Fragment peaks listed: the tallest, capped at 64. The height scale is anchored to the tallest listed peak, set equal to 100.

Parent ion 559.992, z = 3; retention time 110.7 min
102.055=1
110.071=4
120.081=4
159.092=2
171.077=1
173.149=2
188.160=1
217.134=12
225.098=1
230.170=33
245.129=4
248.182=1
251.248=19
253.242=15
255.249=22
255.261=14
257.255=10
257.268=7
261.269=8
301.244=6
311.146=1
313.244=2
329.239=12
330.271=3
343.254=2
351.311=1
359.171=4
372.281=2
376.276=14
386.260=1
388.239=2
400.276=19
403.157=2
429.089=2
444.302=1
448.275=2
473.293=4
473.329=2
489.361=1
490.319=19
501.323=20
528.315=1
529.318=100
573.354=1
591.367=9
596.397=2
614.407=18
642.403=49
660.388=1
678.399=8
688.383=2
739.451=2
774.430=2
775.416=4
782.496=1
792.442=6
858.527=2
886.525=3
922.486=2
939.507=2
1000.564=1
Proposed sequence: [TMT6plex]-VAEIPFNSTNK[TMT6plex] 99%
Molecular formula: C70[13C]8H126N16[15N]2O22 | Theoretical neutral mass: 1676.9503 Da | Bonds covered: 10 of 10 | Precursor neutral mass: 1676.954 Da | Residues whose order the peaks leave open: none
Fragment matches: 376.28 = y1 | 490.32 = y2 | 591.37 = y3 | 678.40 = y4 | 792.44 = y5 | 939.51 = y6 | 329.24 = b1 | 400.28 = b2 | 529.32 = b3 | 642.40 = b4 | 739.45 = b5 | 886.53 = b6 | 1000.56 = b7 | 473.29 = y2-NH3 | 573.35 = y3-H2O | 660.39 = y4-H2O | 774.43 = y5-H2O | 775.42 = y5-NH3 | 922.49 = y6-NH3 | 301.24 = a1 | 372.28 = a2 | 501.32 = a3 | 614.41 = a4 | 858.53 = a6 | 217.13 = int PF-CO | 245.13 = int PF | 359.17 = int PFN | 102.06 = Imm-E | 120.08 = Imm-F | 230.17 = whole tag

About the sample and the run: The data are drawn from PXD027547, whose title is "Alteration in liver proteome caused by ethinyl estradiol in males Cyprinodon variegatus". Source organism: Cyprinodon variegatus. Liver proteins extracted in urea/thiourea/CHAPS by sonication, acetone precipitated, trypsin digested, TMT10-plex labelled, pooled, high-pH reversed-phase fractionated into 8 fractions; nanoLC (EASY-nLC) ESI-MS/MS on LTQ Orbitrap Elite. Recorded for this sample: run type: fraction series; material: liver; sex: male; TMT mix: 5 ethinyl estradiol 100 ng/L pools and 5 solvent control (DMSO) pools; time: 7 days exposure. Peptides were produced with trypsin as the protease. What were the spectra measured on? LTQ Orbitrap Elite.